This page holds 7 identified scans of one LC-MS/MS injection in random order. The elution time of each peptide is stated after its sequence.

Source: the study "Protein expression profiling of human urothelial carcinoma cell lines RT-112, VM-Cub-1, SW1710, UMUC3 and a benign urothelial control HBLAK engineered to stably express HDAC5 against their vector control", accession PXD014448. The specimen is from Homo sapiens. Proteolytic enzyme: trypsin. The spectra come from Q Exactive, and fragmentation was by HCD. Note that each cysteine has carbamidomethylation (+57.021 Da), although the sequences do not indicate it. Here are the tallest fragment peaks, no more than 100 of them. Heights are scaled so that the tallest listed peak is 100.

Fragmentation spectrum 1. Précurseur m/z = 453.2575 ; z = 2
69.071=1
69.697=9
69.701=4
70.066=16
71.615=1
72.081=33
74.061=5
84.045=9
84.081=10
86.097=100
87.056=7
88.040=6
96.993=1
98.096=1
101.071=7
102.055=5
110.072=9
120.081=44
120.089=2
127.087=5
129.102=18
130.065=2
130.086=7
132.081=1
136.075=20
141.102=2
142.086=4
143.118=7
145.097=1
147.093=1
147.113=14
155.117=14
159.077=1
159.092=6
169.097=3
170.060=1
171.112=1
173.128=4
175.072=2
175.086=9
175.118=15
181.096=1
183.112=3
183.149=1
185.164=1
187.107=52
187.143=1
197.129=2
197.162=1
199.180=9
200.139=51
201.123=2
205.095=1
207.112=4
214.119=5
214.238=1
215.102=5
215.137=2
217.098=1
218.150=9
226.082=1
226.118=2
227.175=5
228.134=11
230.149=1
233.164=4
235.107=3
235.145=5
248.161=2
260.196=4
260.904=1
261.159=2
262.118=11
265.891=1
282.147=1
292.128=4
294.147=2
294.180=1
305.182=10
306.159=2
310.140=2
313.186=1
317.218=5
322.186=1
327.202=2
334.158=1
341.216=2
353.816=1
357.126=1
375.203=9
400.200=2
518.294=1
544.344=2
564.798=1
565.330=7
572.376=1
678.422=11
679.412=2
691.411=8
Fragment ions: 147.113 = y1 +K, 218.150 = y2 +A, 317.218 = y3 +V, 544.344 = y5 +NL, 691.411 = y6 +F, 215.102 = b2 +DV, 129.102 = y1-H2O, 130.086 = y1-NH3, 200.139 = y2-H2O, 201.123 = y2-NH3, 88.040 = a1, 187.107 = a2, 143.118 = int(VA-CO), 171.112 = int(VA), 228.134 = int(NL), 262.118 = int(FN), 327.202 = int(NLV), 375.203 = int(FNL), 72.081 = Imm-V, 84.081 = Imm-K-NH3, 86.097 = Imm-L/I, 87.056 = Imm-N, 120.081 = Imm-F
Candidates, best first: {"DVFNLVAK": "probable, 95%"}
RT (min): 59.8

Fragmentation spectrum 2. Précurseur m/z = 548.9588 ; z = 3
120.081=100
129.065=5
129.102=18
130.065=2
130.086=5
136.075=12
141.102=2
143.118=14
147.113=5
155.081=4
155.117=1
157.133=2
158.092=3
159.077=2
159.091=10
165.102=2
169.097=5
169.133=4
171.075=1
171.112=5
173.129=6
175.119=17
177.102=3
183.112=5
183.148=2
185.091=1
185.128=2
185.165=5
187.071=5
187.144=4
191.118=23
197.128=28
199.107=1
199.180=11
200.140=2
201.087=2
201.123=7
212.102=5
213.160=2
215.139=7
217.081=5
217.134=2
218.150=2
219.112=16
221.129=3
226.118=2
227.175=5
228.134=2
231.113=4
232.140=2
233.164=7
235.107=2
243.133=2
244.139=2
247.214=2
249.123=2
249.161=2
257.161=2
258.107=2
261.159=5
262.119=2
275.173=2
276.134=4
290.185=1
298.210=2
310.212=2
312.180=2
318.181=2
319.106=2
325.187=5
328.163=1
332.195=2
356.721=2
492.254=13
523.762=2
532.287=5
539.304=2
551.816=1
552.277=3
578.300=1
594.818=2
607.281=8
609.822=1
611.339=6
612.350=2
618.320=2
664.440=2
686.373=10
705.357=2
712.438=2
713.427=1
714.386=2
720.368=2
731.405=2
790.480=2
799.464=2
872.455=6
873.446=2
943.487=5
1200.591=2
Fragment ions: 175.119 = y1 +R, 312.180 = y2 +H, 539.304 = y4 +QV, 686.373 = y5 +F, 872.455 = y6 +W, 943.487 = y7 +A, 1200.591 = y10 +GEA, 219.112 = b2 +AF, 332.195 = b3 +L, 158.092 = y1-NH3, 191.118 = a2, 258.107 = int(GEA), 120.081 = Imm-F, 159.091 = Imm-W
Candidates, best first: {"AFLLGEAAWFQVHR": "secure, 99%"}
RT (min): 91.6

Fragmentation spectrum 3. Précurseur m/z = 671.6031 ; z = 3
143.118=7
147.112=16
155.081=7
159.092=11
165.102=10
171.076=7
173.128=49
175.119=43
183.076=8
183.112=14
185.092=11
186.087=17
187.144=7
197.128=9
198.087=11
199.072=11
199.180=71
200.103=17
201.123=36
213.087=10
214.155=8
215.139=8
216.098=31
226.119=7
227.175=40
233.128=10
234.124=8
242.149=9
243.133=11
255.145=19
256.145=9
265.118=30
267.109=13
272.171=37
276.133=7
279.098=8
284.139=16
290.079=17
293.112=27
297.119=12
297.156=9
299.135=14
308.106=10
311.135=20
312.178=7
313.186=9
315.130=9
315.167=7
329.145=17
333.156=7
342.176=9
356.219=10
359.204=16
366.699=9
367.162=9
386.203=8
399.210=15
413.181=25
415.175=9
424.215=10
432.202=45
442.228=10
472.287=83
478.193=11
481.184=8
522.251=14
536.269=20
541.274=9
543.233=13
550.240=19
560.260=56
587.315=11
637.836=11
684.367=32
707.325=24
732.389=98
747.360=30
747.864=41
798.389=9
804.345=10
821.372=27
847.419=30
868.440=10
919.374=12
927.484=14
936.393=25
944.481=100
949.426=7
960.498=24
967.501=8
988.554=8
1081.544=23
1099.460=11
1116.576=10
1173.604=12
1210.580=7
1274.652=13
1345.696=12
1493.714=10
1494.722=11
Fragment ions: 175.119 = y1 +R, 272.171 = y2 +P, 432.202 = y3 +C, 560.260 = y4 +Q, 707.325 = y5 +F, 821.372 = y6 +N, 936.393 = y7 +D, 1099.460 = y8 +Y, 550.240 = y8^2, 293.112 = b2 +YE, 478.193 = b4 +GQ, 255.145 = y2-NH3, 415.175 = y3-NH3, 543.233 = y4-NH3, 804.345 = y6-NH3, 919.374 = y7-NH3, 265.118 = a2, 297.119 = int(EGQ-H2O), 315.130 = int(EGQ), 333.156 = int(GQF)
Candidates, best first: {"YEGQFCEYDNFQCPR": "secure, 99%"}
Probable co-eluting peptide: LLEAQIATGGVIDPVHSHR, 3+, precursor 671.70. Ions: 227.175 = b2, 312.178 = y2, 356.219 = b3, 399.210 = y3, 536.269 = y4, 732.389 = y6, 847.419 = y7, 960.498 = y8, 1173.604 = y11, 1274.652 = y12, 1345.696 = y13
RT (min): 51.1

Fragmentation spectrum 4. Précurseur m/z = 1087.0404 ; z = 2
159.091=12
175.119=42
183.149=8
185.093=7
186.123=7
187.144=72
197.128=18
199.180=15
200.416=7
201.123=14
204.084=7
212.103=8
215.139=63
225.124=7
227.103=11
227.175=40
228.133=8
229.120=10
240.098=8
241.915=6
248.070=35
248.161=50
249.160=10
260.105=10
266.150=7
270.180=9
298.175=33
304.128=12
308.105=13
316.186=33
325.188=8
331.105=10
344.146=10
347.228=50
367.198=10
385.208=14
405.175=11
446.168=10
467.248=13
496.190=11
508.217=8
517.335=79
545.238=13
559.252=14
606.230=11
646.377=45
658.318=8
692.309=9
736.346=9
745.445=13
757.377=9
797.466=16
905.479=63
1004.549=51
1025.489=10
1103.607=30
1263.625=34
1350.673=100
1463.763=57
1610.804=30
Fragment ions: 248.161 = y2 +TK, 347.228 = y3 +V, 517.335 = y5 +GI, 646.377 = y6 +E, 745.445 = y7 +V, 905.479 = y8 +C, 1004.549 = y9 +V, 1103.607 = y10 +V, 1350.673 = y12 +SC, 1463.763 = y13 +L, 215.139 = b2 +TL, 316.186 = b3 +T, 197.128 = b2-H2O, 298.175 = b3-H2O, 385.208 = b4-H2O, 545.238 = b5-H2O, 692.309 = b6-H2O, 187.144 = a2, 201.123 = int(LS), 229.120 = int(VE), 248.070 = int(SC), 260.105 = int(CV), 270.180 = int(GIV), 308.105 = int(CF), 446.168 = int(CVEG)
Candidates, best first: {"TLTSCFLSCVVCVEGIVTK": "secure, 99%"}
RT (min): 114.9

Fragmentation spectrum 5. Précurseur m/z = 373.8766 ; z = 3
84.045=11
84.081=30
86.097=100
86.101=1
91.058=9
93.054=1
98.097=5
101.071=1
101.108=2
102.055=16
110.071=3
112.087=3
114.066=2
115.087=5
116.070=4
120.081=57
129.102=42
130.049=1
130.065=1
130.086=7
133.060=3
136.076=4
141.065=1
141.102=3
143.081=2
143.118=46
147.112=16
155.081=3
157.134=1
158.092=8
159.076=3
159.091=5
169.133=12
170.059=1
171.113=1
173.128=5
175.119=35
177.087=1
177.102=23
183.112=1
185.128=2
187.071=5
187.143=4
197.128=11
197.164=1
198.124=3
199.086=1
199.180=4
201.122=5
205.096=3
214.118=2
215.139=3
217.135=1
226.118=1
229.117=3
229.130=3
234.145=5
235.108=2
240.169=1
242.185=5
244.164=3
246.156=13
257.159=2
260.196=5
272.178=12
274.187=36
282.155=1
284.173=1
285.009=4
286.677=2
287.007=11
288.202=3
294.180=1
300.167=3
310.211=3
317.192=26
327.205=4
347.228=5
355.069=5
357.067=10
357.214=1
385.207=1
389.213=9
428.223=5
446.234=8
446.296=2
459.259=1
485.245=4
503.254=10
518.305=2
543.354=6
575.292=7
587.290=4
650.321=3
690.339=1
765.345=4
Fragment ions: 175.119 = y1 +R, 246.156 = y2 +A, 317.192 = y3 +A, 446.234 = y4 +E, 503.254 = y5 +G, 650.321 = y6 +F, 765.345 = y7 +D, 242.185 = b2 +LK, 158.092 = y1-NH3, 229.130 = y2-NH3, 300.167 = y3-NH3, 428.223 = y4-H2O, 485.245 = y5-H2O, 169.133 = b3-H2O^2, 357.214 = int(KID), 84.045 = Imm-E-H2O, 84.081 = Imm-K-NH3, 86.097 = Imm-L/I, 101.108 = Imm-K, 102.055 = Imm-E, 112.087 = Imm-R-NH3, 120.081 = Imm-F
Candidates, best first: {"LKIDFGEAAR": "secure, 99%"}
RT (min): 30.4

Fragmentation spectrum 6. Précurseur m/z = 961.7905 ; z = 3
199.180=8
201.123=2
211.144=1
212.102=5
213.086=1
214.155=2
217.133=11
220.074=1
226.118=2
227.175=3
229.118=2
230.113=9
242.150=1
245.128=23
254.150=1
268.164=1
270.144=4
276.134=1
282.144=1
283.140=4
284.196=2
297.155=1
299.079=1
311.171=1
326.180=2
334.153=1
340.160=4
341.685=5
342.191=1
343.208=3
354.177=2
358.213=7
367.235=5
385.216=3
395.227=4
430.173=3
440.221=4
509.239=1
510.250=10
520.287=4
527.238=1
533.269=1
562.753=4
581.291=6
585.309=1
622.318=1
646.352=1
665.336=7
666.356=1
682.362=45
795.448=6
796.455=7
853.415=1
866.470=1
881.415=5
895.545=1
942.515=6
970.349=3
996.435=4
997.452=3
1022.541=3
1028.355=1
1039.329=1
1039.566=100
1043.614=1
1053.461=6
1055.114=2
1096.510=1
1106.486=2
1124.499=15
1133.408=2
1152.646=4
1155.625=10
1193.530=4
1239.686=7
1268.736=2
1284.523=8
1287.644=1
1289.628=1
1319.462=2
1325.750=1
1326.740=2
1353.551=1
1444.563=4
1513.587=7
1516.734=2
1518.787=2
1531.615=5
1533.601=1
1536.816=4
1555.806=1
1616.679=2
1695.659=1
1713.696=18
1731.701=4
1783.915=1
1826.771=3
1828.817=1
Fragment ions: 343.208 = y3 +PAR, 585.309 = y5 +QN, 682.362 = y6 +P, 341.685 = y6^2, 795.448 = y7 +I, 942.515 = y8 +F, 1039.566 = y9 +P, 520.287 = y9^2, 1152.646 = y10 +I, 1239.686 = y11 +S, 282.144 = b3 +(pyro)-QGL, 395.227 = b4 +L, 510.250 = b5 +D, 581.291 = b6 +A, 881.415 = b8 +YH, 996.435 = b9 +D, 1053.461 = b10 +G, 527.238 = b10^2, 1124.499 = b11 +A, 562.753 = b11^2, 1284.523 = b12 +C, 1444.563 = b13 +C, 1731.701 = b16 +SLS, 326.180 = y3-NH3, 440.221 = y4-NH3, 665.336 = y6-NH3, 1022.541 = y9-NH3, 1106.486 = b11-H2O, 1513.587 = b14-H2O, 1713.696 = b16-H2O, 1826.771 = b17-H2O, 254.150 = a3, 367.235 = a4, 853.415 = a8, 1096.510 = a11, 199.180 = int(LL-CO), 201.123 = int(SL), 211.144 = int(IP), 212.102 = int(NP), 217.133 = int(PF-CO), 226.118 = int(PQ), 227.175 = int(LL), 229.118 = int(LD), 245.128 = int(PF), 283.140 = int(NPA), 284.196 = int(GLL), 340.160 = int(PQN), 358.213 = int(IPF)
Candidates, best first: {"(pyro)-QGLLDAYHDGACCSLSIPFIPQNPAR": "secure, 99%"}
RT (min): 119.9

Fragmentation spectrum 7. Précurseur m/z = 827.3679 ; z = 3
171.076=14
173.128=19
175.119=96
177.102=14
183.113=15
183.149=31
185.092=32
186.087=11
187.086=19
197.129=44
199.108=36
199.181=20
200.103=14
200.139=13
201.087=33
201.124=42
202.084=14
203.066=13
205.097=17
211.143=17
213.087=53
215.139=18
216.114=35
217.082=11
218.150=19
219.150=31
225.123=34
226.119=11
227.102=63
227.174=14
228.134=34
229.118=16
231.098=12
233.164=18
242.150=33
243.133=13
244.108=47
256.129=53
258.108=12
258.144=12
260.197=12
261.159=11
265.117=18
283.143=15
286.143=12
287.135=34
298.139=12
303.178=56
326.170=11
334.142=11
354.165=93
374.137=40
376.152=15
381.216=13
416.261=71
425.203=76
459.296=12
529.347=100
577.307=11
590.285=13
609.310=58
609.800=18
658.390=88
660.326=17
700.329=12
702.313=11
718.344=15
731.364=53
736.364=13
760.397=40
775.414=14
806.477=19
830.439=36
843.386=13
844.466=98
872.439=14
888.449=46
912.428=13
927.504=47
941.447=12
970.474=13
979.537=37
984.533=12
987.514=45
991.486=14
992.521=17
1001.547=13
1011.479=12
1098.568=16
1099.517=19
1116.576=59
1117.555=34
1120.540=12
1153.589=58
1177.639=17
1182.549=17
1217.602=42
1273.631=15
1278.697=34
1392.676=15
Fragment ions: 175.119 = y1 +R, 303.178 = y2 +Q, 416.261 = y3 +L, 529.347 = y4 +L, 658.390 = y5 +E, 844.466 = y6 +W, 1120.540 = y8 +EM(ox), 1217.602 = y9 +P, 609.310 = y9^2, 244.108 = b2 +GW, 927.504 = y7-CH4SO, 577.307 = y9-CH4SO^2, 216.114 = a2, 287.135 = int(TGQ), 374.137 = int(PEM(ox))
Candidates, best first: {"GWTGQESLSDSDPEM(ox)WELLQR": "probable, 90%"}
RT (min): 95.5